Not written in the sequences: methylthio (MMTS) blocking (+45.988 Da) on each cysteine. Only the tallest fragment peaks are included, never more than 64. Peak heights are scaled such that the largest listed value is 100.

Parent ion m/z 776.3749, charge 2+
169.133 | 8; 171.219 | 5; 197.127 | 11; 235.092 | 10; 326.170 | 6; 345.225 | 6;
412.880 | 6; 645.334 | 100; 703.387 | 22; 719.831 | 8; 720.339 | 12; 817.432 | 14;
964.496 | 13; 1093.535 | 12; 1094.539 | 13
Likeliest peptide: ICPVEFNPNFVAR 0.99
PTMs: only the fixed ones
Elemental formula: C70H106N18O18S2
Monoisotopic mass: 1550.7374 Da
Order taken from the database: P3-V4, P8-F10, V11-R13
Peak labels:
  169.133 internal PV-28
  197.127 internal PV
  235.092 a2
  326.170 internal PVE
  345.225 y3
  645.334 y11^2
  703.387 y6
  719.831 y12^2
  720.339 y12^2 iso1
  817.432 y7
  964.496 y8
  1093.535 y9
  1094.539 y9 iso1

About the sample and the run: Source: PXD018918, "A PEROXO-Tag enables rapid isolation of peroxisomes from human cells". Source organism: Homo sapiens. Experimental condition: strain: HEK293T; material: whole-cell lysate; extract: none (whole-cell digest); pool: Control-PEROXO and HA-PEROXO cells combined, high pH fractionated. Digested with trypsin. Data were collected on Q Exactive HF-X.